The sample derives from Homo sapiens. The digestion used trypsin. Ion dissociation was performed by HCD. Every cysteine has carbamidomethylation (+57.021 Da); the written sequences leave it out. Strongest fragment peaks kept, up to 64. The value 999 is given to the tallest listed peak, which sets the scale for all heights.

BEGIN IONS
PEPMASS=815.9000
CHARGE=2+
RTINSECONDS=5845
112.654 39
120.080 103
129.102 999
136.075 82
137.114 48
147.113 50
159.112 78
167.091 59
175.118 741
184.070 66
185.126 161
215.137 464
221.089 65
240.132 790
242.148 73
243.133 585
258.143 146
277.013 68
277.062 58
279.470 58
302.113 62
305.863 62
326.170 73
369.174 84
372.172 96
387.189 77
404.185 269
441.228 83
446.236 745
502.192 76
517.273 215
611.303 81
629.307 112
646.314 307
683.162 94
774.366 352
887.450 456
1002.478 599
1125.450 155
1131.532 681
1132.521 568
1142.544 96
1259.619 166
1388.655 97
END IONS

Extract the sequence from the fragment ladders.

The neutral mass calculated from the precursor m/z 815.9000 and charge 2+ is 1629.785 Da.

y ladder (C-terminus first), start = water + proton (19.018):
y1 175.118: +156.100 = R
y3 404.185: +229.067 = possibly D + N
y4 517.273: +113.088 = L/I
y5 646.314: +129.041 = E
y6 774.366: +128.052 = Q
y7 887.450: +113.084 = L/I
y8 1002.478: +115.028 = D
y9 1131.532: +129.054 = E
y10 1259.619: +128.087 = K
y11 1388.655: +129.036 = E
Going from the last y ion to the whole peptide (MH+): 242.14 = possibly E + L/I, or K + N

The b ions, taken from the N-terminus, build up from a proton (1.007):
b2 243.133: +242.126 = possibly E + L/I, or K + N
b3 372.172: +129.039 = E
b5 629.307: +257.135 = possibly A + W, or E + K, or R + T

Reading, N- to C-terminus: (242.126 Da)EKEDLQEL(229.067 Da)R (unresolved stretches are given as masses). L is written for L/I.

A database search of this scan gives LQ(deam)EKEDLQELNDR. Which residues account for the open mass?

Gap 242.126 -> LQ(deam) (242.127)
Gap 229.067 -> ND (229.070)
Peptide mass: 1629.785 Da (calculated).

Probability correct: 99%
Annotation: internal EK-H2O (240.132); y1+ (175.118); y9+ (1131.532); y8+ (1002.478); b2+ (243.133); a2+ (215.137); y7+ (887.450); y6+ (774.366); y5+ (646.314); y3+ (404.185); y4+ (517.273); y10+ (1259.619); internal EK (258.143); b5+ (629.307); y11+ (1388.655); b3+ (372.172); b5-H2O+ (611.303); internal LQ (242.148)